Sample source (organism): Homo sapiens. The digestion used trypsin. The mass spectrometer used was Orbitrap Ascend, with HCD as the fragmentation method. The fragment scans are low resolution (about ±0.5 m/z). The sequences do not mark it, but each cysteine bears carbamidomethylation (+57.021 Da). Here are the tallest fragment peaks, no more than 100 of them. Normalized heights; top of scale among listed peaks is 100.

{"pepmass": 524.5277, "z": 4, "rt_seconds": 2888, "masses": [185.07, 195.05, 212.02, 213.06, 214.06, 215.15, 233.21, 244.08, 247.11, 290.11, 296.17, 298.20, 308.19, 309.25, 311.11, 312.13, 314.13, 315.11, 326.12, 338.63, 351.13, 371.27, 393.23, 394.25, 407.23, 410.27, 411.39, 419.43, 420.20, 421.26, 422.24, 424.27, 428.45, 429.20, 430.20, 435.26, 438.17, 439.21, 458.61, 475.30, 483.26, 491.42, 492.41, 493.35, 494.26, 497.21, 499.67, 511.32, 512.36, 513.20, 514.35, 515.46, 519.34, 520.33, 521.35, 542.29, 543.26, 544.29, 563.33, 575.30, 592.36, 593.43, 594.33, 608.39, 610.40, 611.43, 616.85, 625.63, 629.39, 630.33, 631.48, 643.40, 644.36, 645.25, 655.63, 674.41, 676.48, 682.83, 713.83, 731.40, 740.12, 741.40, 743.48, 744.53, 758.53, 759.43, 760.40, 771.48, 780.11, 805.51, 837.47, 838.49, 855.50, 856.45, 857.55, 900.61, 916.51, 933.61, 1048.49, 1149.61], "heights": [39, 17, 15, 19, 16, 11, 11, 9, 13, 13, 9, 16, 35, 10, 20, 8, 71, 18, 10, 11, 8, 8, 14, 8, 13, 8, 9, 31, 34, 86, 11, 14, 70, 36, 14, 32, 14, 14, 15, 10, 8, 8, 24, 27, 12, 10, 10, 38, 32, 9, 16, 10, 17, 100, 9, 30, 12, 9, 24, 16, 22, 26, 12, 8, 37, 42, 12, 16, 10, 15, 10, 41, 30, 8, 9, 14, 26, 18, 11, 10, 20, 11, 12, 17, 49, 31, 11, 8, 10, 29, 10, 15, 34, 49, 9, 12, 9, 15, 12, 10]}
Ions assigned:
| m/z | ion |
|---|---|
| 185.07 | y1 |
| 298.20 | y2 |
| 435.26 | y3 |
| 563.33 | y4 |
| 676.48 | y5 |
| 805.51 | y6 |
| 933.61 | y7 |
| 1048.49 | y8 |
| 1149.61 | y9 |
| 575.30 | y9++ |
| 682.83 | y11++ |
| 740.12 | y12++ |
| 195.05 | b2 |
| 308.19 | b3 |
| 421.26 | b4 |
| 731.40 | b7 |
| 916.51 | y7-NH3 |
| 393.23 | a4 |
| 422.24 | b4 iso1 |
Hits:
1) HGLLVPNNTTDQELQHIR[+10.0083] | 99%
Monoisotopic mass: 2094.0846 Da | Precursor mass error: -1.4 ppm | Bond coverage: 14 of 17 | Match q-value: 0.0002 | Protein: Eukaryotic translation initiation factor 6 (EIF6, P56537) | Location: 68-85 | Protein's organism: Homo sapiens | Order taken from the database: H1-G2, V5-P6, N8-T9